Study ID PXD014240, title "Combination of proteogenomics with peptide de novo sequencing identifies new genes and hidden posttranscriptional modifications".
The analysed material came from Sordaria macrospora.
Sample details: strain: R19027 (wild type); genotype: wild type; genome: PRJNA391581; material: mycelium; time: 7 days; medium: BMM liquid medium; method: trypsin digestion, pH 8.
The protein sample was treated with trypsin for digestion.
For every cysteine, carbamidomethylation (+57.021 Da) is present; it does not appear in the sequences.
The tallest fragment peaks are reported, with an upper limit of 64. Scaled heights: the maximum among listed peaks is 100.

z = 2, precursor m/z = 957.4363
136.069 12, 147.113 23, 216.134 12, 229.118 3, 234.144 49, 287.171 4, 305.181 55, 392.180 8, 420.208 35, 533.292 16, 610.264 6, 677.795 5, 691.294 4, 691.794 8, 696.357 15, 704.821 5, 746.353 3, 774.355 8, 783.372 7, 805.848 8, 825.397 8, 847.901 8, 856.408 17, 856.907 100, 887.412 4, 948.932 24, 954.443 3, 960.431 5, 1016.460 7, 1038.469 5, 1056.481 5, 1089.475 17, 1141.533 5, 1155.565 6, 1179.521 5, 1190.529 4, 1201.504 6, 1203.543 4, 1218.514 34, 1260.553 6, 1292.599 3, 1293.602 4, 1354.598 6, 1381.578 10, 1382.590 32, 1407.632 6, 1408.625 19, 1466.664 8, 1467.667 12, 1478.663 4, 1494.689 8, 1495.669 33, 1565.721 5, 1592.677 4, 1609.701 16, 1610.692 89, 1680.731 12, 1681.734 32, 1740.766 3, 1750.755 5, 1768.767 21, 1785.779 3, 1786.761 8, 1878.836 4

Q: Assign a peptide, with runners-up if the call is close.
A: SDFGPNRWEEYLDASK [99%]

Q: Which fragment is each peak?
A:
m/z 147.113: y1 +K
m/z 234.144: y2 +S
m/z 305.181: y3 +A
m/z 420.208: y4 +D
m/z 533.292: y5 +L
m/z 696.357: y6 +Y
m/z 825.397: y7 +E
m/z 954.443: y8 +E
m/z 856.408: y14^2
m/z 774.355: b7
m/z 960.431: b8 +W
m/z 1089.475: b9 +E
m/z 1218.514: b10 +E
m/z 1381.578: b11 +Y
m/z 691.294: b11^2
m/z 1609.701: b13 +LD
m/z 1680.731: b14 +A
m/z 216.134: y2-18
m/z 287.171: y3-18
m/z 847.901: y14-17^2
m/z 1592.677: b13-17
m/z 746.353: a7
m/z 1190.529: a10
m/z 948.932: precursor-17^2
m/z 229.118: int. LD
m/z 392.180: int. YLD

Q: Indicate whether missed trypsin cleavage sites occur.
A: 1 left uncut: after R7.

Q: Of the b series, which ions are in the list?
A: b7, b8, b9, b10, b11, b13 and b14.

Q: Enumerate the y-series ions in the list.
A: y1, y2, y3, y4, y5, y6, y7, y8 and y14.